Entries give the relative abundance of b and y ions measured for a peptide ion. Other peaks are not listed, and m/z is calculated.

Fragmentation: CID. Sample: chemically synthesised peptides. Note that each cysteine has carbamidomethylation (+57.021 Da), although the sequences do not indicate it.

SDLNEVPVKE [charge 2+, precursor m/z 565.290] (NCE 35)
```
1042.542[0.1] <y(9)>
982.520[4.7] <b(9)>
927.515[5.2] <y(8)>
854.425[16.6] <b(8)>
814.430[9.2] <y(7)>
755.357[1.0] <b(7)>
700.388[5.5] <y(6)>
658.304[46.6] <b(6)>
571.345[5.4] <y(5)>
559.236[2.9] <b(5)>
521.774[0.4] <y(9)^2>
491.764[2.8] <b(9)^2>
472.277[100.0] <y(4)>
464.261[6.5] <y(8)^2>
430.193[2.8] <b(4)>
375.224[1.4] <y(3)>
316.150[2.3] <b(3)>
276.155[17.5] <y(2)>
203.066[1.6] <b(2)>
```

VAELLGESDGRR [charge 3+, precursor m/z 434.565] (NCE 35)
```
1002.533[0.1] <y(9)>
914.447[0.3] <b(9)>
799.420[0.2] <b(8)>
776.365[0.1] <y(7)>
719.343[0.1] <y(6)>
712.388[0.4] <b(7)>
601.810[18.3] <y(11)^2>
590.300[0.3] <y(5)>
583.345[0.8] <b(6)>
566.291[100.0] <y(10)^2>
564.288[0.2] <b(11)^2>
526.324[7.2] <b(5)>
503.268[0.2] <y(4)>
501.770[15.9] <y(9)^2>
445.228[14.1] <y(8)^2>
413.239[5.3] <b(4)>
388.686[30.9] <y(7)^2>
360.175[1.4] <y(6)^2>
300.155[3.8] <b(3)>
295.654[2.5] <y(5)^2>
252.138[0.6] <y(4)^2>
194.624[1.4] <y(3)^2>
175.119[0.7] <y(1)>
171.113[10.0] <b(2)>
166.114[0.1] <y(2)^2>
```

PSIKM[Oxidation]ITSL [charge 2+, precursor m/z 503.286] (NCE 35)
```
908.512[24.6] <y(8)>
874.470[17.7] <b(8)>
821.480[29.4] <y(7)>
787.438[85.9] <b(7)>
708.396[28.2] <y(6)>
686.391[54.7] <b(6)>
580.301[6.5] <y(5)>
573.307[6.4] <b(5)>
454.760[2.8] <y(8)^2>
437.739[100.0] <b(8)^2>
433.266[3.8] <y(4)>
426.271[13.6] <b(4)>
411.244[3.6] <y(7)^2>
394.223[26.2] <b(7)^2>
354.702[3.9] <y(6)^2>
343.699[3.9] <b(6)^2>
320.182[17.1] <y(3)>
298.176[7.8] <b(3)>
287.157[0.3] <b(5)^2>
219.134[60.9] <y(2)>
185.092[12.2] <b(2)>
```

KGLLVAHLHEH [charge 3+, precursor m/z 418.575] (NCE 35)
```
969.599[0.1] <b(9)>
955.511[0.5] <y(8)>
842.427[3.7] <y(7)>
832.540[1.6] <b(8)>
743.358[7.5] <y(6)>
719.456[3.5] <b(7)>
672.321[8.2] <y(5)>
582.397[7.8] <b(6)>
563.312[100.0] <y(10)^2>
549.825[19.9] <b(10)^2>
535.262[41.9] <y(4)>
511.360[4.2] <b(5)>
485.303[6.6] <b(9)^2>
478.259[15.1] <y(8)^2>
422.178[11.5] <y(3)>
412.292[1.5] <b(4)>
372.183[5.4] <y(6)^2>
360.232[14.8] <b(7)^2>
336.664[16.8] <y(5)^2>
299.208[0.9] <b(3)>
291.702[0.2] <b(6)^2>
285.119[7.5] <y(2)>
268.135[4.0] <y(4)^2>
256.184[0.1] <b(5)^2>
211.593[0.7] <y(3)^2>
186.124[0.5] <b(2)>
156.077[17.9] <y(1)>
143.063[0.5] <y(2)^2>
```

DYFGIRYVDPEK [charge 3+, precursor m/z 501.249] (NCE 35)
```
915.436[0.5] <b(7)>
752.373[0.6] <b(6)>
750.367[2.2] <y(6)>
693.856[0.7] <y(11)^2>
678.317[0.9] <b(11)^2>
612.325[100.0] <y(10)^2>
596.271[1.6] <b(5)>
587.304[1.8] <y(5)>
565.269[2.6] <b(9)^2>
538.790[33.2] <y(9)^2>
510.280[1.6] <y(8)^2>
507.756[0.5] <b(8)^2>
488.235[3.0] <y(4)>
483.187[23.4] <b(4)>
458.222[2.1] <b(7)^2>
453.738[2.9] <y(7)^2>
426.166[4.6] <b(3)>
376.690[2.6] <b(6)^2>
375.687[2.3] <y(6)^2>
373.208[5.4] <y(3)>
294.155[0.6] <y(5)^2>
279.098[9.7] <b(2)>
276.155[0.4] <y(2)>
187.108[0.7] <y(3)^2>
147.113[0.7] <y(1)>
```

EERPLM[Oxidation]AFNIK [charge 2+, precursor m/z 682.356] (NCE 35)
```
1234.661[0.7] <y(10)>
1217.598[33.0] <b(10)>
1105.619[10.7] <y(9)>
1104.514[27.4] <b(9)>
990.471[17.1] <b(8)>
949.518[17.6] <y(8)>
852.465[1.9] <y(7)>
843.403[9.0] <b(7)>
772.366[10.3] <b(6)>
739.381[4.4] <y(6)>
625.330[9.0] <b(5)>
617.834[100.0] <y(10)^2>
609.303[22.2] <b(10)^2>
592.345[7.2] <y(5)>
553.313[24.4] <y(9)^2>
552.761[15.7] <b(9)^2>
521.308[14.5] <y(4)>
512.246[3.8] <b(4)>
495.739[6.4] <b(8)^2>
475.262[5.7] <y(8)^2>
426.736[0.8] <y(7)^2>
422.205[1.9] <b(7)^2>
415.194[11.0] <b(3)>
386.687[0.4] <b(6)^2>
374.240[7.0] <y(3)>
370.194[1.0] <y(6)^2>
313.169[0.2] <b(5)^2>
260.197[6.8] <y(2)>
259.092[0.6] <b(2)>
```

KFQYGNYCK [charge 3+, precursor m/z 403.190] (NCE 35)
```
932.393[0.2] <y(7)>
901.420[0.1] <b(7)>
804.334[0.7] <y(6)>
738.357[3.3] <b(6)>
641.271[19.2] <y(5)>
624.314[38.0] <b(5)>
584.250[53.9] <y(4)>
567.293[40.9] <b(4)>
540.234[4.3] <y(8)^2>
531.229[10.7] <b(8)^2>
470.207[50.2] <y(3)>
466.700[4.3] <y(7)^2>
451.214[10.7] <b(7)^2>
404.229[7.4] <b(3)>
402.671[0.2] <y(6)^2>
369.682[25.2] <b(6)^2>
321.139[12.5] <y(5)^2>
312.661[100.0] <b(5)^2>
307.143[19.1] <y(2)>
292.628[15.6] <y(4)^2>
284.150[16.0] <b(4)^2>
276.171[11.3] <b(2)>
235.607[7.4] <y(3)^2>
202.618[6.3] <b(3)^2>
154.075[0.3] <y(2)^2>
147.113[5.3] <y(1)>
```

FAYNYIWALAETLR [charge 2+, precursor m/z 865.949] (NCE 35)
```
1583.822[0.2] <y(13)>
1556.778[1.8] <b(13)>
1512.785[2.0] <y(12)>
1443.694[2.9] <b(12)>
1349.721[10.5] <y(11)>
1342.647[5.5] <b(11)>
1235.678[24.8] <y(10)>
1213.604[12.7] <b(10)>
1142.567[15.1] <b(9)>
1072.615[53.3] <y(9)>
1029.483[8.1] <b(8)>
959.531[100.0] <y(8)>
958.446[9.0] <b(7)>
792.414[4.0] <y(13)^2>
773.452[40.5] <y(7)>
772.366[17.6] <b(6)>
756.896[37.2] <y(12)^2>
702.414[24.4] <y(6)>
675.364[2.3] <y(11)^2>
659.282[12.7] <b(5)>
618.343[0.8] <y(10)^2>
589.330[40.2] <y(5)>
536.811[0.5] <y(9)^2>
518.293[22.0] <y(4)>
496.219[7.8] <b(4)>
480.269[2.0] <y(8)^2>
389.251[6.8] <y(3)>
387.229[0.3] <y(7)^2>
382.176[2.5] <b(3)>
288.203[2.0] <y(2)>
```

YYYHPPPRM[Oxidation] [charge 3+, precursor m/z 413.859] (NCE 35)
```
913.435[0.1] <y(7)>
750.372[0.1] <y(6)>
724.309[0.1] <b(5)>
627.256[8.8] <b(4)>
613.313[46.3] <y(5)>
538.753[52.4] <y(8)^2>
537.761[1.0] <b(8)^2>
516.260[4.9] <y(4)>
490.197[0.5] <b(3)>
459.711[0.1] <b(7)^2>
457.221[100.0] <y(7)^2>
419.207[1.9] <y(3)>
375.689[9.7] <y(6)^2>
362.658[0.7] <b(5)^2>
327.134[21.0] <b(2)>
322.154[0.3] <y(2)>
314.132[3.3] <b(4)^2>
307.160[38.1] <y(5)^2>
258.634[2.0] <y(4)^2>
210.107[0.1] <y(3)^2>
166.053[1.3] <y(1)>
```

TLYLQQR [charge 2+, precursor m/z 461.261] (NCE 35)
```
820.468[0.1] <y(6)>
747.404[1.3] <b(6)>
707.383[100.0] <y(5)>
619.345[2.5] <b(5)>
544.320[19.4] <y(4)>
491.286[5.2] <b(4)>
431.236[12.9] <y(3)>
410.737[1.7] <y(6)^2>
378.202[11.5] <b(3)>
354.195[22.5] <y(5)^2>
303.178[4.7] <y(2)>
215.139[27.6] <b(2)>
175.119[1.2] <y(1)>
```

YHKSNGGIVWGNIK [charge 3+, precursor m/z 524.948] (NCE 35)
```
956.495[6.0] <b(9)>
886.515[2.0] <y(8)>
857.426[25.0] <b(8)>
829.493[4.3] <y(7)>
744.342[9.2] <b(7)>
716.409[71.6] <y(6)>
713.865[16.3] <b(13)^2>
705.386[18.1] <y(13)^2>
687.321[16.6] <b(6)>
657.323[7.0] <b(12)^2>
636.857[28.3] <y(12)^2>
630.299[12.9] <b(5)>
617.341[100.0] <y(5)>
600.301[22.8] <b(11)^2>
572.809[8.5] <y(11)^2>
571.791[17.7] <b(10)^2>
529.293[1.5] <y(10)^2>
516.257[57.9] <b(4)>
478.751[74.0] <b(9)^2>
431.261[37.3] <y(4)>
429.224[67.6] <b(3)>
429.217[67.6] <b(8)^2>
415.250[35.0] <y(7)^2>
374.240[4.4] <y(3)>
372.675[8.5] <b(7)^2>
358.708[32.8] <y(6)^2>
344.164[5.7] <b(6)^2>
309.174[5.7] <y(5)^2>
301.130[23.1] <b(2)>
260.197[5.0] <y(2)>
216.134[2.1] <y(4)^2>
215.116[2.0] <b(3)^2>
151.068[0.3] <b(2)^2>
```